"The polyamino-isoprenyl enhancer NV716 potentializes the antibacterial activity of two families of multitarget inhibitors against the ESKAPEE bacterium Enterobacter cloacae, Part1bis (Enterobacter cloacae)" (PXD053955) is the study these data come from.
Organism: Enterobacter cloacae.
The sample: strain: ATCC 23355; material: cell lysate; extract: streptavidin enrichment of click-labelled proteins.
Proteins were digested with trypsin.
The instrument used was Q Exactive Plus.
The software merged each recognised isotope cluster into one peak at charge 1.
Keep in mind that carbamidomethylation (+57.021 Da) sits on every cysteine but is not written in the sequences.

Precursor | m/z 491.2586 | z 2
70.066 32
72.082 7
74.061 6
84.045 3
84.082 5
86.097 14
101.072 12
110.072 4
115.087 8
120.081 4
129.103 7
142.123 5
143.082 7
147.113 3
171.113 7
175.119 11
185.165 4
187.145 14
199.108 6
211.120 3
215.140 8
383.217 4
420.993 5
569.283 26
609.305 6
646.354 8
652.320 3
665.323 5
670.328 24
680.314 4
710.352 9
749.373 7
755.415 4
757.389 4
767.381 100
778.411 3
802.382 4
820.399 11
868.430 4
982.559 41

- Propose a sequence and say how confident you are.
  LTPTGEAHR
Conf.: near certain, 99%

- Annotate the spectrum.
  immonium P at 70.066, immonium T at 74.061, immonium E-H2O at 84.045, immonium L/I at 86.097, immonium H at 110.072, internal-TP-CO at 171.113, y(1) at 175.119, a(2) at 187.145, internal-TP at 199.108, b(2) at 215.140, y(3) at 383.217, y(5) at 569.283, y(7)-H2O at 749.373, y(7) at 767.381, y(8) at 868.430

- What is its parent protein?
  2-oxoadipate dioxygenase/decarboxylase (HWQ14_16700, A0A7H8UGZ8), residues 352 to 360 (shared; other genes: 1).

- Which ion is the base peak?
  m/z: 767.381 | Ion: y(7) | Description: the last 7 residues (PTGEAHR), charge 1+